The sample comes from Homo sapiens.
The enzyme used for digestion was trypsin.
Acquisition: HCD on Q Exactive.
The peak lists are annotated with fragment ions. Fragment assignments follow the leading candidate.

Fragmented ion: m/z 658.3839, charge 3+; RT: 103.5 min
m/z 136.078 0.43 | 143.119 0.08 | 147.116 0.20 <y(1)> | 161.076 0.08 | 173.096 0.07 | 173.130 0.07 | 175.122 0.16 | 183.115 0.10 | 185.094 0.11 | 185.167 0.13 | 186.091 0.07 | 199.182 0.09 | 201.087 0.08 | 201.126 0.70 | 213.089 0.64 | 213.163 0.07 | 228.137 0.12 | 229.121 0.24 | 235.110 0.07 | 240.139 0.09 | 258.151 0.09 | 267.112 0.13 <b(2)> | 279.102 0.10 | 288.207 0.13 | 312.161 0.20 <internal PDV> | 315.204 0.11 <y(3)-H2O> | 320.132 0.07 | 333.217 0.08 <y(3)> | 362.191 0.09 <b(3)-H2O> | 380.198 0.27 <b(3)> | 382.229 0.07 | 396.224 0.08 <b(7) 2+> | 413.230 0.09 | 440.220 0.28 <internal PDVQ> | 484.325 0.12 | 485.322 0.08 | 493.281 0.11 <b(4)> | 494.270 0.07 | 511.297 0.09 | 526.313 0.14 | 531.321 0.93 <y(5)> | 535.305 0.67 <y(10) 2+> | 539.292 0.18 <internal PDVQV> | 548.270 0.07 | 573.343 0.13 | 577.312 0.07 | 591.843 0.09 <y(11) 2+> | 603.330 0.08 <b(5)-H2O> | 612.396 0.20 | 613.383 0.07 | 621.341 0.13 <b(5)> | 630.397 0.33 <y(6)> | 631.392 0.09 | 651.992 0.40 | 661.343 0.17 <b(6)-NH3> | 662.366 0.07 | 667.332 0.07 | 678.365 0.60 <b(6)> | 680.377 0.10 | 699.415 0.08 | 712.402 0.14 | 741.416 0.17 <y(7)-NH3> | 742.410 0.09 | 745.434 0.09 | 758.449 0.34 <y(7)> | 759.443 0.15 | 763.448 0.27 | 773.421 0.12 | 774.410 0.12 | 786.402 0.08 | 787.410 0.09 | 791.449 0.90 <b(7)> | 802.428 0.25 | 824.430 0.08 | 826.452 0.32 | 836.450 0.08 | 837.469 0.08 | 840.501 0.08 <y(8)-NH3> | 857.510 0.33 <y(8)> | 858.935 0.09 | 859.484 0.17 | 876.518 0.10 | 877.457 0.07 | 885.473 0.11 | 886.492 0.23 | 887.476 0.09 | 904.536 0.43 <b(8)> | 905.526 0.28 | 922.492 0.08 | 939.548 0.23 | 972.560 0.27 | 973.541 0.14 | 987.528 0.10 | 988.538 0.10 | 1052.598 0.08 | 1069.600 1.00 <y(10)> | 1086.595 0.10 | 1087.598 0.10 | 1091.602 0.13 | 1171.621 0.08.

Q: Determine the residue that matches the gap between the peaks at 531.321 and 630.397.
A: The difference is 99.076, which corresponds to valine (V), residue mass 99.068.

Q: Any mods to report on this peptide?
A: Modifications to report: none.

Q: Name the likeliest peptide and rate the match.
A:
  EHLLQGLLPDVQVPTSVK, 0.98